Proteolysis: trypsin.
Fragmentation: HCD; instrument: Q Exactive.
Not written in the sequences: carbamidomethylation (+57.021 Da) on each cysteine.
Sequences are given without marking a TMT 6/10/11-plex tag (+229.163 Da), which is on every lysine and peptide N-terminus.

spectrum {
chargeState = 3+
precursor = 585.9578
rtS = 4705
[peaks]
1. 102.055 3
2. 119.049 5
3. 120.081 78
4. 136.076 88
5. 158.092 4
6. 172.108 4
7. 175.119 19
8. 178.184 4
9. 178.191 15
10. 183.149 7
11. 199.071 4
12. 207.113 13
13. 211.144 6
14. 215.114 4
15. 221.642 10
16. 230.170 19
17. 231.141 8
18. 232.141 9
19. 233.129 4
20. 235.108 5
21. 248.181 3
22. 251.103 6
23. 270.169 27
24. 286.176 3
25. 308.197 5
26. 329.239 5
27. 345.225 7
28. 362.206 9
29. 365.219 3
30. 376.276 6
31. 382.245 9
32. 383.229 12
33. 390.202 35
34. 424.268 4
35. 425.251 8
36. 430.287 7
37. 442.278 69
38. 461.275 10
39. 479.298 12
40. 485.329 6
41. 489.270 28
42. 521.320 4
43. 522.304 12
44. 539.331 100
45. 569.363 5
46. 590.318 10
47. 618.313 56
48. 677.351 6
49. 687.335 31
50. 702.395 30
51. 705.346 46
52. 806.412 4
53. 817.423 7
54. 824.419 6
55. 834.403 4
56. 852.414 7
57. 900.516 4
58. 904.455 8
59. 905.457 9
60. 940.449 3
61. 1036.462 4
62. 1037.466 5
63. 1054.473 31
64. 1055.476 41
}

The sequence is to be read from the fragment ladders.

The precursor appears at m/z 585.9578 with charge 3+; its neutral mass is 1754.852 Da.

y ladder from the C-terminus, baseline water + proton = 19.018:
y1 175.119: +156.101 = R
y2 232.141: +57.022 = G
y3 345.225: +113.084 = L/I
y4 442.278: +97.053 = P
y5 539.331: +97.053 = P
y6 702.395: +163.064 = Y
y7 817.423: +115.028 = D
y8 904.455: +87.032 = S
MH+ - last y ion: 851.40 = a gap, left open

b ladder from the N-terminus, baseline proton = 1.007:
b1 390.202: +389.195 = C(+57.02) with the terminal +229.16
b2 489.270: +99.068 = V
b3 618.313: +129.043 = E
b4 705.346: +87.033 = S
b5 852.414: +147.068 = F
b7 1054.473: +202.059 = a mass that would fit A + M, or D + S

The peptide CVESFSDYPPLGR is the match, with a theoretical mass of 1754.850 Da. Caveat: nothing in these steps tells L from I.

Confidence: 0.99
Ion assignments: 102.055 immonium E, 120.081 immonium F, 136.076 immonium Y, 158.092 y1-17, 175.119 y1, 183.149 internal-PL-28, 207.113 internal-SF-28, 211.144 internal-PL, 215.114 y2-17, 221.642 y4^2, 230.170 intact tag, 232.141 y2, 235.108 internal-SF, 270.169 y5^2, 308.197 internal-PPL, 345.225 y3, 362.206 a1, 365.219 internal-PPLG, 390.202 b1, 424.268 y4-18, 425.251 y4-17, 442.278 y4, 461.275 a2, 489.270 b2, 522.304 y5-17, 539.331 y5, 590.318 a3, 618.313 b3, 677.351 a4, 687.335 b4-18, 702.395 y6, 705.346 b4, 817.423 y7, 824.419 a5, 834.403 b5-18, 852.414 b5, 904.455 y8, 905.457 y8 13C, 1036.462 b7-18, 1037.466 b7-18 13C, 1054.473 b7, 1055.476 b7 13C